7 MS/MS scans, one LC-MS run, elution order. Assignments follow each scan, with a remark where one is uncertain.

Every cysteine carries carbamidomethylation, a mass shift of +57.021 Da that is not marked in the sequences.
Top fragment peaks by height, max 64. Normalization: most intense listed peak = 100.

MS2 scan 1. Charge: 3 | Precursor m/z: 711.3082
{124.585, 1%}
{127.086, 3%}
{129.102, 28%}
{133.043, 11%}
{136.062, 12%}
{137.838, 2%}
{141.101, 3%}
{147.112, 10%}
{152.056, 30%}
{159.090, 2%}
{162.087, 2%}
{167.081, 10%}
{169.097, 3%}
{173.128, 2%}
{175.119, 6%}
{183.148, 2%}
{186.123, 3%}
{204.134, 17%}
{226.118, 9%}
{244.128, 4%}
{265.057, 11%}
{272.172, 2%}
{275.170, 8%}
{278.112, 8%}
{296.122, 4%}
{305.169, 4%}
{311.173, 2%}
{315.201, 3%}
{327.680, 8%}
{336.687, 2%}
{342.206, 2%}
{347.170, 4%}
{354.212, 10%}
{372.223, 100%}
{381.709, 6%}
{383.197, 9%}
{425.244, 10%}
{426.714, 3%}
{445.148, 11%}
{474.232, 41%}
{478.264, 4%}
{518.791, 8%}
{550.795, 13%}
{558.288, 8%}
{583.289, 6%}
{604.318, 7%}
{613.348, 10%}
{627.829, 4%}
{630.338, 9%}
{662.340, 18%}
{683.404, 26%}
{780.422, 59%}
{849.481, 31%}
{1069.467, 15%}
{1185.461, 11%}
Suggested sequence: KVSSSS(+79.97)PQSGCPS(+79.97)PTIPAGK, 0.50; alternatively KVSSS(+79.97)SPQSGCPS(+79.97)PTIPAGK, 0.15; alternatively KVSS(+79.97)SSPQSGCPS(+79.97)PTIPAGK, 0.15; alternatively KVSSSSPQS(+79.97)GCPS(+79.97)PTIPAGK, 0.10
Positional isomers that this scan does not fully resolve.
Protein: Putative Polycomb group protein ASXL2 (ASXL2, Q76L83); Measured neutral mass: 2130.903 Da
Identified fragments, taking the likeliest candidate: y1 (147.112); y2 (204.134); y3 (275.170); y4 (372.223); y7 (683.404); y7++ (342.206); y9++ (474.232); b3 (315.201); b11 (1185.461); y1-H2O (129.102); y2-H2O (186.123); y4-H2O (354.212); y9-H3PO4 (849.481); y9-H3PO4++ (425.244); b6-H3PO4 (558.288); internal PA-CO (141.101); internal PA (169.097); internal PQ (226.118); internal S(+79.97)P (265.057); immonium C(cam) (133.043)

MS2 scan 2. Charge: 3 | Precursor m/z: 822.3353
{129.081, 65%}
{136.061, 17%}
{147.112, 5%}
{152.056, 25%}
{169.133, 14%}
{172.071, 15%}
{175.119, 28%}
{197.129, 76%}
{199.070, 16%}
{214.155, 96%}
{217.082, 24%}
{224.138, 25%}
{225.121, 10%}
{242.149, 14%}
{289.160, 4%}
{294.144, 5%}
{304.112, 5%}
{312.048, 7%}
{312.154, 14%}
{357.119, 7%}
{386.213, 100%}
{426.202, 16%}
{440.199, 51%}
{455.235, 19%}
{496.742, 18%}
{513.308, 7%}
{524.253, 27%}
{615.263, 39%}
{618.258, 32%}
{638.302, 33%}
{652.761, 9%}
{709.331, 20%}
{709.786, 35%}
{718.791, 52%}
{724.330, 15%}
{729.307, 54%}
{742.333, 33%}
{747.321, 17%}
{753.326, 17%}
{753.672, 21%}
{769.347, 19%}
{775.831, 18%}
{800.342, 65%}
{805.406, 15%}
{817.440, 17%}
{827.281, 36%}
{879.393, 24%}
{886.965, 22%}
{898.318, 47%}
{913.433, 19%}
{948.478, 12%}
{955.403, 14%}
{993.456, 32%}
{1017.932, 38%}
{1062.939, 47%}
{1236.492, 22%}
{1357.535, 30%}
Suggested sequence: QISES(+79.97)TNHIYSNLANCS(+79.97)PNR, 0.40; alternatively QISEST(+79.97)NHIYSNLANCS(+79.97)PNR, 0.25; alternatively QISESTNHIYS(+79.97)NLANCS(+79.97)PNR, 0.25; alternatively QISESTNHIY(+79.97)SNLANCS(+79.97)PNR, 0.10
Positional isomers that this scan does not fully resolve.
Protein: Mast/stem cell growth factor receptor Kit (KIT, P10721); Measured neutral mass: 2463.984 Da
Identified fragments, taking the likeliest candidate: y1 (175.119); y2 (289.160); y3 (386.213); y5++ (357.119); y6 (827.281); y7 (898.318); b2 (242.149); y4-H3PO4 (455.235); y5-H3PO4 (615.263); y6-H3PO4 (729.307); y7-H3PO4 (800.342); y8-H3PO4 (913.433); y11-H2O (1357.535); y16-H3PO4++ (955.403); b2-H2O (224.138); b2-NH3 (225.121); b3-NH3 (312.154); b7-H3PO4 (742.333); b8-H3PO4 (879.393); b8-H3PO4++ (440.199); b9-H3PO4++ (496.742); b10-NH3 (1236.492); b10-H2O++ (618.258); b12-H2O++ (718.791); b13-NH3++ (775.831); a2 (214.155); internal SE-H2O (199.070); internal SE (217.082)

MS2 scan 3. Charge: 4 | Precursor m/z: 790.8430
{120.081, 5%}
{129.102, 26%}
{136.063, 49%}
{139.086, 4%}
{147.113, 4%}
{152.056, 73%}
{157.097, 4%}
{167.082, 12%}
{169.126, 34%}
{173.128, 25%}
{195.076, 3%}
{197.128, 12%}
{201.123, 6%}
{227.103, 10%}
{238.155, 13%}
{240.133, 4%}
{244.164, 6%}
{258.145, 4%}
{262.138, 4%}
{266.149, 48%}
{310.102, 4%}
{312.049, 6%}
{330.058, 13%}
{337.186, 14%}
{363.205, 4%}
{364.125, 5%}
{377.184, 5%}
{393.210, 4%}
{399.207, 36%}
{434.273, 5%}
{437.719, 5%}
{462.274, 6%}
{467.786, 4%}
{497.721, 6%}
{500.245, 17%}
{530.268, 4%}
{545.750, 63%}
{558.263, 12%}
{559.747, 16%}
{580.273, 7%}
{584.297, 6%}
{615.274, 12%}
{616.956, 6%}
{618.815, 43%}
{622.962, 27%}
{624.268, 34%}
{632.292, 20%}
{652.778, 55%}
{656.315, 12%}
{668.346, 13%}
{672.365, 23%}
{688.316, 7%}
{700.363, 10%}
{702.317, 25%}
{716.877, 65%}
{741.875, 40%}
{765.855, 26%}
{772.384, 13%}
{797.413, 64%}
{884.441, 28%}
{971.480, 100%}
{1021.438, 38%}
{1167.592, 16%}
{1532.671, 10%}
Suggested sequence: SLGYHGSSYS(+79.97)PEGVEPVS(+79.97)PVSSPSLTHDK, 0.65; alternatively SLGYHGSS(+79.97)YSPEGVEPVS(+79.97)PVSSPSLTHDK, 0.25; alternatively SLGYHGS(+79.97)SYSPEGVEPVS(+79.97)PVSSPSLTHDK, 0.05
Positional isomers that this scan does not fully resolve.
Protein: Nuclear receptor corepressor 2 (NCOR2, Q9Y618); Measured neutral mass: 3159.343 Da
Identified fragments, taking the likeliest candidate: y1 (147.113); y2 (262.138); y4 (500.245); y6 (700.363); y7 (797.413); y8 (884.441); y9 (971.480); y11 (1167.592); y11++ (584.297); y14++ (765.855); b2 (201.123); b3 (258.145); b5 (558.263); b7 (702.317); y1-H2O (129.102); y12-H3PO4++ (618.815); y13-H3PO4++ (668.346); y14-H3PO4++ (716.877); b3-H2O (240.133); b10-H3PO4 (1021.438); b11-H3PO4++ (559.747); b12-H3PO4++ (624.268); b13-H3PO4++ (652.778); b15-H3PO4 (1532.671); a2 (173.128); a5 (530.268); internal GV (157.097); internal PV (197.128); internal PE (227.103); internal PVS(+79.97) (364.125)

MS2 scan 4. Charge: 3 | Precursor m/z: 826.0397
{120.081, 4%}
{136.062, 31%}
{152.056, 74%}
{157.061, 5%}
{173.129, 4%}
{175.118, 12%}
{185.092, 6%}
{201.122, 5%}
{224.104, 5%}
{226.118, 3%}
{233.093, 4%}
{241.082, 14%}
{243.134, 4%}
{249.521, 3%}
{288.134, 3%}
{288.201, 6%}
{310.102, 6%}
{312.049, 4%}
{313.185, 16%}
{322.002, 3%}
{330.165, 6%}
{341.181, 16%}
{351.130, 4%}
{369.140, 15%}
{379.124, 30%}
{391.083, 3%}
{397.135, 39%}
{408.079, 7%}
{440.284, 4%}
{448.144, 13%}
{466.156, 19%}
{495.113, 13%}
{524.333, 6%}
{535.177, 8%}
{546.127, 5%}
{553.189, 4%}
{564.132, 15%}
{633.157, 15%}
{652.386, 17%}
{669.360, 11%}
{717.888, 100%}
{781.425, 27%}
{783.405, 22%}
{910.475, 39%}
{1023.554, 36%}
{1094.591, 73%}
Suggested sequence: (-17.03)-QES(+79.97)SSSLEMPSGVALEEGAHVLR, 0.95
Modified residues: cyclisation to pyroglutamate on the N-terminus and phosphorylation on S3; Protein: Trafficking protein particle complex subunit 10 (TRAPPC10, P48553); Measured neutral mass: 2475.097 Da; Order not fixed by the main ion series: Q1-E2, S5-E8, S11-V13, G18-A19, H20-V21
Identified fragments: y1 (175.118); y2 (288.201); y4 (524.333); y6 (652.386); y7 (781.425); y8 (910.475); y9 (1023.554); y10 (1094.591); y13++ (669.360); y14++ (717.888); y15++ (783.405); b2 (241.082); b3 (408.079); b4 (495.113); b3-H3PO4 (310.102); b4-H3PO4 (397.135); b5-H2O (564.132); internal SL-CO (173.129); internal PS (185.092); internal SL (201.122); internal LE (243.134); internal SLE (330.165); internal PSGV (341.181)

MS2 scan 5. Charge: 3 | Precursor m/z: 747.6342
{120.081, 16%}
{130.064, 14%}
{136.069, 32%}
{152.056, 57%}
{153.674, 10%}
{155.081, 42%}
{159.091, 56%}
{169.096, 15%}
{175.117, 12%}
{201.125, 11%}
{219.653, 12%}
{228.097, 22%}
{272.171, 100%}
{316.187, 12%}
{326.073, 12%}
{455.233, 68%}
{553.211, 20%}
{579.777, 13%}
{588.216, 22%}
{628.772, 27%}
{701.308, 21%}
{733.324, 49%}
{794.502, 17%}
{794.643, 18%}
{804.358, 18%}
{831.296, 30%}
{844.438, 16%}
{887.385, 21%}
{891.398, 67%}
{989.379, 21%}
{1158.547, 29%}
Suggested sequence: S(+79.97)SATSGDIWPGLSAYDNS(+79.97)PR, 0.55; alternatively SS(+79.97)ATSGDIWPGLSAYDNS(+79.97)PR, 0.35; alternatively SSATS(+79.97)GDIWPGLSAYDNS(+79.97)PR, 0.10
Positional isomers that this scan does not fully resolve.
Protein: Bcl-2-associated transcription factor 1 (BCLAF1, Q9NYF8); Measured neutral mass: 2239.881 Da
Identified fragments, taking the likeliest candidate: y1 (175.117); y2 (272.171); y4 (553.211); y6 (831.296); y8 (989.379); y11++ (628.772); b3 (326.073); y4-H3PO4 (455.233); y6-H3PO4 (733.324); y7-H3PO4 (804.358); y8-H3PO4 (891.398); y11-H3PO4 (1158.547); y11-H3PO4++ (579.777); b3-H3PO4 (228.097); b7-H3PO4 (588.216); b8-H3PO4 (701.308); b9-H3PO4 (887.385); internal PG (155.081); internal LS (201.125); immonium W (159.091)

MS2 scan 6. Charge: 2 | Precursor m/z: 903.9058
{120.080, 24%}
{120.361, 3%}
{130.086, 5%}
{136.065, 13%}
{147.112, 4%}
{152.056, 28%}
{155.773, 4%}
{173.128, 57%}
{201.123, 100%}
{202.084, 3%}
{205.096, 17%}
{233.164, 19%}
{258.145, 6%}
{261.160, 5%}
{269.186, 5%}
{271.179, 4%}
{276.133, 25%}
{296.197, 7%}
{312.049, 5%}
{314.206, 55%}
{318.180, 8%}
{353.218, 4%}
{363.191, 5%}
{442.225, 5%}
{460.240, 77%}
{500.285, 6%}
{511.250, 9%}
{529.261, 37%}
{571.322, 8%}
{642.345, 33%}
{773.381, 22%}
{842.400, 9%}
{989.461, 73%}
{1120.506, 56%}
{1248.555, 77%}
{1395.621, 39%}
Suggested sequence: SLLFGAMSEMIS(+79.97)PSEK, 0.99
Modified residues: phosphorylation on S12; Protein: Treslin (TICRR, Q7Z2Z1); Measured neutral mass: 1805.797 Da; Order not fixed by the main ion series: S1-L2, F4-S12, S14-E15
Identified fragments: y1 (147.112); y3 (363.191); y4 (460.240); b2 (201.123); b3 (314.206); y1-NH3 (130.086); y2-H2O (258.145); y4-H2O (442.225); y5-H3PO4 (529.261); y6-H3PO4 (642.345); y7-H3PO4 (773.381); y9-H3PO4 (989.461); y10-H3PO4 (1120.506); y12-H3PO4 (1248.555); y13-H3PO4 (1395.621); b3-H2O (296.197); b5-H2O (500.285); b6-H2O (571.322); a2 (173.128); internal FG (205.096); internal LF-CO (233.164); internal LF (261.160); internal FGA (276.133); internal LFG (318.180); immonium F (120.080)

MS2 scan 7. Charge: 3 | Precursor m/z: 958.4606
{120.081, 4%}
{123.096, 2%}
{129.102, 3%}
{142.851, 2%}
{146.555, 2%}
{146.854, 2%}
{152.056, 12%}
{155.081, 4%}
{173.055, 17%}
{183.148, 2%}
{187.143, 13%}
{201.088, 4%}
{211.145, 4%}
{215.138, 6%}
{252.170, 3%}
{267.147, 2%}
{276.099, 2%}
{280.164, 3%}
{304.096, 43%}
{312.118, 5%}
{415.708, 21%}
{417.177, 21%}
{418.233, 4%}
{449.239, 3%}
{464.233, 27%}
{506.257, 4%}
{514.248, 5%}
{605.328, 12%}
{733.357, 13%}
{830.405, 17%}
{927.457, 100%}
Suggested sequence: EAEALLQSMGLTPES(+79.97)PIVPPPMSPSSK, 0.35; alternatively EAEALLQSMGLT(+79.97)PESPIVPPPMSPSSK, 0.20; alternatively EAEALLQS(+79.97)MGLTPESPIVPPPMSPSSK, 0.05
Positional isomers that this scan does not fully resolve.
Measured neutral mass: 2872.360 Da
Identified fragments, taking the likeliest candidate: y4 (418.233); y7 (733.357); y8 (830.405); y8++ (415.708); y9 (927.457); y9++ (464.233); b2 (201.088); b5 (514.248); y1-H2O (129.102); b3-H2O (312.118); internal PI-CO (183.148); internal LT-CO (187.143); internal PI (211.145); internal LT (215.138); internal SMG (276.099)

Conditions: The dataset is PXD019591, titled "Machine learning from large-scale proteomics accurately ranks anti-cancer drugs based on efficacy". Sample from Homo sapiens. Experimental condition: material: cancer cell line. Digested with trypsin. Data were collected on Q Exactive Plus.